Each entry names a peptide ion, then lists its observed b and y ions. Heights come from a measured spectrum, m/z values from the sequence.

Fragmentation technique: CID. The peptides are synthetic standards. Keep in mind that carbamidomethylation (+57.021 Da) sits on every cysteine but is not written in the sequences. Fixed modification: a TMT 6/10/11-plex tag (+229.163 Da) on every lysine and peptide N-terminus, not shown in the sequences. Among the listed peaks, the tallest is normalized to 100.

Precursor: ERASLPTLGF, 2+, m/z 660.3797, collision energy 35
(223.108,4) "y2";
(336.192,4) "y3";
(359.213,4) "b1";
(393.737,9) "b5^2";
(437.239,15) "y4";
(442.264,13) "b6^2";
(492.787,57) "b7^2";
(515.314,7) "b2";
(534.292,28) "y5";
(549.329,57) "b8^2";
(577.840,100) "b9^2";
(586.351,67) "b3";
(647.376,4) "y6";
(673.383,7) "b4";
(786.467,39) "b5";
(883.520,2) "b6";
(961.547,7) "y9";
(984.568,24) "b7";
(1097.652,7) "b8";
(1154.673,4) "b9"

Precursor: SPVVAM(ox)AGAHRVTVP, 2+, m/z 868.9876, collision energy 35
(317.202,5) "b1";
(513.323,3) "b3";
(612.392,8) "b4";
(662.364,8) "y13^2";
(683.429,3) "b5";
(708.415,5) "y6";
(711.398,8) "b12^2";
(761.922,16) "b13^2";
(779.452,57) "y7";
(811.456,100) "b14^2";
(1125.583,5) "y11";
(1420.773,5) "y14";
(1421.788,5) "b12"

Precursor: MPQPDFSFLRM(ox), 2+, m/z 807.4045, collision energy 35
(361.211,77) "b1";
(458.263,3) "b2";
(582.307,2) "y4";
(586.322,28) "b3";
(627.303,5) "y10^2";
(669.339,6) "y5";
(724.882,40) "b10^2";
(816.407,49) "y6";
(931.434,1) "y7";
(945.470,6) "b6";
(1028.487,31) "y8";
(1032.502,6) "b7";
(1156.546,1) "y9";
(1179.571,7) "b8";
(1253.598,100) "y10";
(1292.655,7) "b9"

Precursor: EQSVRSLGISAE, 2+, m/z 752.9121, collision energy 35
(219.098,1) "y2";
(306.130,5) "y3";
(359.213,26) "b1";
(419.214,2) "y4";
(458.756,13) "b6^2";
(476.235,2) "y5";
(487.271,9) "b2";
(509.780,2) "y10^2";
(515.298,11) "b7^2";
(543.809,53) "b8^2";
(574.303,16) "b3";
(589.319,4) "y6";
(600.351,72) "b9^2";
(643.867,100) "b10^2";
(673.372,24) "b4";
(676.351,8) "y7";
(679.385,62) "b11^2";
(829.473,13) "b5";
(832.452,9) "y8";
(916.505,5) "b6";
(931.521,10) "y9";
(1018.553,24) "y10";
(1029.589,7) "b7";
(1086.610,10) "b8";
(1146.611,33) "y11";
(1199.695,15) "b9";
(1286.727,4) "b10";
(1357.764,2) "b11"